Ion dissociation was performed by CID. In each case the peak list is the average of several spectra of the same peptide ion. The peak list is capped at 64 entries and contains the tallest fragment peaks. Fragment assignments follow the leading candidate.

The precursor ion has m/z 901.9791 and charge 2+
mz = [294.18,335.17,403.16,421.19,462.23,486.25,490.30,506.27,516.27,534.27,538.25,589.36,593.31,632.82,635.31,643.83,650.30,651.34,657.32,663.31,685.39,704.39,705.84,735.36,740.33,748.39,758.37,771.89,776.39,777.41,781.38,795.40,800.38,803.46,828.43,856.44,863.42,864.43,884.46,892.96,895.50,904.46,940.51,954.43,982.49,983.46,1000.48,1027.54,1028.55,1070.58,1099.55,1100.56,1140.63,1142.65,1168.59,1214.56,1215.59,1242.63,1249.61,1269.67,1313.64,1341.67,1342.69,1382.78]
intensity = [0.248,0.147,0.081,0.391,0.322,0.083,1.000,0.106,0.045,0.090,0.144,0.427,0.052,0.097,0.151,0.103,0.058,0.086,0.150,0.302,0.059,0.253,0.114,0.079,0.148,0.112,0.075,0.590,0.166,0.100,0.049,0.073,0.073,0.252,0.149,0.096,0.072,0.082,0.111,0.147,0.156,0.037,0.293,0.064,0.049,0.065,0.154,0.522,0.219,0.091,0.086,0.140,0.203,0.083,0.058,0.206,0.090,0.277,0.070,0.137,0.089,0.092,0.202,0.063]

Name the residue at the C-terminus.
K = lysine.

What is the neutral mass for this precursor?
From (m/z − 1.00728) × 2 we get 1801.944 Da.

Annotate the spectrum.
294.18 is y2, 403.16 is internal C[+57.0215]LE, 421.19 is b3, 490.30 is y4, 506.27 is a4, 534.27 is b4, 589.36 is y5, 635.31 is a5, 663.31 is b5, 704.39 is y6, 705.84 is b12^2, 748.39 is a6, 758.37 is b6-H2O, 771.89 is y13^2, 776.39 is b6, 803.46 is y7, 828.43 is y14^2, 863.42 is b7, 892.96 is parent-H2O^2, 940.51 is y8, 1000.48 is b8, 1027.54 is y9, 1028.55 is y9 13C, 1099.55 is b9, 1140.63 is y10, 1214.56 is b10, 1215.59 is b10 13C, 1269.67 is y11, 1313.64 is b11

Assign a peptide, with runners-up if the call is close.
FLC[+57.0215]LELSHVDVPVFK [99%]